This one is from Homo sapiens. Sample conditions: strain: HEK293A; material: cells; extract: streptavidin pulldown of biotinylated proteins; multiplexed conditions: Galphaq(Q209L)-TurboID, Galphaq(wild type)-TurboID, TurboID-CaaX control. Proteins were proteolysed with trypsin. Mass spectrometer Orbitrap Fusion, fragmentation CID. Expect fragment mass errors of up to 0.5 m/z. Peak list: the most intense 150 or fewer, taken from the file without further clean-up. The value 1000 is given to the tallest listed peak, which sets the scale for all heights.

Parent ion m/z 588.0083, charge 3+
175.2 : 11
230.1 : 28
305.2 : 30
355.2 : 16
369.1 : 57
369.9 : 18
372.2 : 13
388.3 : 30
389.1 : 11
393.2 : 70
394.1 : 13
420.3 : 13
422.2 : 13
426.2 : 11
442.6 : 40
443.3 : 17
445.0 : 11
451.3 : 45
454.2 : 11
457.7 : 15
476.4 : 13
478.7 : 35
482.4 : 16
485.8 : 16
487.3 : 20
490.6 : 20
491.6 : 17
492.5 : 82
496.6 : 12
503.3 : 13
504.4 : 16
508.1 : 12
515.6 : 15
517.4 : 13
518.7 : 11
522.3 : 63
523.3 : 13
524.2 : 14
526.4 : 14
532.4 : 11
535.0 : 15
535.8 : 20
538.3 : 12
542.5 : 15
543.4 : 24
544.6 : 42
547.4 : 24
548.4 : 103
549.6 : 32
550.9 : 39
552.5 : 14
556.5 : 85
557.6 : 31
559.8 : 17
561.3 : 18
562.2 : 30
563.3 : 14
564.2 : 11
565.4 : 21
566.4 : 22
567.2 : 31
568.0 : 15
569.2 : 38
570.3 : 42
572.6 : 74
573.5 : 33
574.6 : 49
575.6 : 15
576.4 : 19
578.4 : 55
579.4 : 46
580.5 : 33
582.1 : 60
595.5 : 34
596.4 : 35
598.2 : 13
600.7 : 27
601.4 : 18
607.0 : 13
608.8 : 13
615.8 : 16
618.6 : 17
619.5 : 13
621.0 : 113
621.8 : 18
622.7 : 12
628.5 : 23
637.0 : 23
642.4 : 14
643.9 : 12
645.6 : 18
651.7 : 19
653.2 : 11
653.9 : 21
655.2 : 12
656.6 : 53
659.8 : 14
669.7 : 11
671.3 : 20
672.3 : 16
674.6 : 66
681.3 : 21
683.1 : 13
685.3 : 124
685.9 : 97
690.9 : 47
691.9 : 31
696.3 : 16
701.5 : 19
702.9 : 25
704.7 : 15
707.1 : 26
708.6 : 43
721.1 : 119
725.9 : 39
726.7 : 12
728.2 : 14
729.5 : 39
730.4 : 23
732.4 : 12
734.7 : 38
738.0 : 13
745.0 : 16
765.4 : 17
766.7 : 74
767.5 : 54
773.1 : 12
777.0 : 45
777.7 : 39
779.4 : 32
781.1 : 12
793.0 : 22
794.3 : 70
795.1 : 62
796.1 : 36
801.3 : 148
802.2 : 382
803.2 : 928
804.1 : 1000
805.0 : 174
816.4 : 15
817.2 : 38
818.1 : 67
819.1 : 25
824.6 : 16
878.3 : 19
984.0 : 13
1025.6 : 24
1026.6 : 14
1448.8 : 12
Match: [+304.2071]-K[+304.2071]FVQEEAFR
Estimated confidence: very likely, 90%
Calculated mass: 1761.0070 Da
Bonds covered: 6 of 8
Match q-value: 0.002
Source protein: Centrosomal protein of 97 kDa (CEP97, Q8IW35)
Protein's organism: Homo sapiens
Neutral mass: 1761.003 Da
What each peak is:
ion	m/z
b6^2	685.3
b7^2	721.1
b5^2	621.0
b4^2	556.5
b3^2	492.5
y3	393.2
y4	522.3
y6	779.4
y2-17	305.2
y8	1025.6
y8 M+1	1026.6
y3 M+1	394.1
y4 M+1	523.3